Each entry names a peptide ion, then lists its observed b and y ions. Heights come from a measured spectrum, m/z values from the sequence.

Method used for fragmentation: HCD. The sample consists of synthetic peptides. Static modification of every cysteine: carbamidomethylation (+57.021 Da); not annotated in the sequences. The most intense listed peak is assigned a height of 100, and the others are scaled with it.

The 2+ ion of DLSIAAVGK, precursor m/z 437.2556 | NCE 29
147.113:4 y1
204.134:17 y2
229.118:40 b2
303.203:15 y3
316.150:8 b3
374.240:12 y4
445.277:37 y5
500.271:1 b5
558.361:19 y6
645.393:100 y7

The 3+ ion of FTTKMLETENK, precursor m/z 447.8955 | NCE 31
147.113:74 y1
246.127:10 y4++
249.123:35 b2
261.156:58 y2
390.198:9 y3
478.266:10 b4
491.246:83 y4
496.758:59 y8++
547.282:81 y9++
597.805:88 y10++
620.289:60 y5
733.373:57 y6
864.413:100 y7
992.508:14 y8

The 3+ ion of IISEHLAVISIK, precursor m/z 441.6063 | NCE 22
147.113:1 y1
227.175:9 b2
260.197:1 y2
290.658:1 b5++
347.200:1 b6++
347.229:1 y3
372.255:1 y7++
382.719:1 b7++
432.253:1 b8++
440.784:9 y8++
460.313:2 y4
505.306:1 y9++
548.822:100 y10++
559.381:2 y5
580.309:2 b5
605.364:43 y11++
630.419:6 y6
743.503:4 y7
764.430:1 b7
863.499:1 b8
880.561:1 y8

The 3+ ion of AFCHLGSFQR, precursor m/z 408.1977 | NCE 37
175.119:31 y1
219.113:4 b2
303.178:10 y2
379.143:1 b3
422.725:13 y7++
450.246:10 y3
502.740:2 y8++
537.278:14 y4
594.299:100 y5
707.383:85 y6
844.442:16 y7
1004.473:1 y8